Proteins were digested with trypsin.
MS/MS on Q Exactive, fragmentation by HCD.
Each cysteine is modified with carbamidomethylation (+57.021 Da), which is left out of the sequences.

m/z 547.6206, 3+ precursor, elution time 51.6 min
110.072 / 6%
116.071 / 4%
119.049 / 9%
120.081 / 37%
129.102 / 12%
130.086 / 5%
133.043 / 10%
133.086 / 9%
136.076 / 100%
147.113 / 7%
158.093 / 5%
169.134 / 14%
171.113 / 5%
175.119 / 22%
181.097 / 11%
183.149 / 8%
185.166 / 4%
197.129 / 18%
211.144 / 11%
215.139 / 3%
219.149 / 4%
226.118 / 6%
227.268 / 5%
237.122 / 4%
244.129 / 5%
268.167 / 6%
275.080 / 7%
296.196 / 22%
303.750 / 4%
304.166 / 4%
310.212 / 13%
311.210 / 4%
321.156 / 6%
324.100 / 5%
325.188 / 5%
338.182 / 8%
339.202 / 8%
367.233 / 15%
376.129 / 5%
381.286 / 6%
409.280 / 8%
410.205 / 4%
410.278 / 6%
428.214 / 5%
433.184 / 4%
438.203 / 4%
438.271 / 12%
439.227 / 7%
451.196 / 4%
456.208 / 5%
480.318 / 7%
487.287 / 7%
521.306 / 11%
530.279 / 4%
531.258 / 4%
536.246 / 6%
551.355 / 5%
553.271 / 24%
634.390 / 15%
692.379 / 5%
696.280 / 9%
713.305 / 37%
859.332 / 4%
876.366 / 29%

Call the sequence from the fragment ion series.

Given a precursor m/z of 547.6206 and a charge of 3+, the neutral mass equals 1639.840 Da.

The y series is read from the C-terminus and starts from water plus a proton (19.018):
y1 175.119: +156.101 = R
y2 338.182: +163.063 = Y
y3 439.227: +101.045 = T
y4 553.271: +114.044 = N
y5 713.305: +160.034 = C(+57.02)
y6 876.366: +163.061 = Y
Gap between the last y ion and the whole peptide (MH+): 764.48 = an unread stretch

b ions, from the N-terminus, starting at a proton (1.007):
b2 211.144: +210.137 = a gap (could be L/I + P, in either order)
b3 310.212: +99.068 = V
b4 409.280: +99.068 = V
b5 480.318: +71.038 = A
b6 551.355: +71.037 = A

Given the precursor mass, the b ion at 551.355 and the y ion at 876.366 break bonds that are 214.13 apart: a gap (could be L/I + T, in either order)

Result: [210.137 Da]VVAA[214.13 Da]YCNTYR, incomplete where a mass is shown.

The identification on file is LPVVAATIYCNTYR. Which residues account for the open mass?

LP accounts for the 210.137 gap (calc. 210.137).
TI accounts for the 214.13 gap (calc. 214.132).
Calculated mass 1639.839 Da; observed 1639.840 Da.

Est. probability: 0.99
Annotated peaks: 136.076 -> immonium Y; 713.305 -> y5; 876.366 -> y6; 553.271 -> y4; 296.196 -> int. PVV; 175.119 -> y1; 197.129 -> int. PV; 634.390 -> b7-H2O; 367.233 -> int. PVVA; 169.134 -> int. PV-CO; 310.212 -> b3; 438.271 -> int. PVVAA; 211.144 -> b2; 133.043 -> immonium C(cam); 696.280 -> y5-NH3; 338.182 -> y2; 183.149 -> a2; 409.280 -> b4; 480.318 -> b5; 439.227 -> y3; 275.080 -> int. CN; 226.118 -> int. AAT-H2O; 536.246 -> y4-NH3; 321.156 -> y2-NH3; 381.286 -> a4; 171.113 -> int. VA; 244.129 -> int. AAT; 158.093 -> y1-NH3; 376.129 -> int. CNT; 551.355 -> b6; 324.100 -> int. YC; 859.332 -> y6-NH3; 215.139 -> int. TI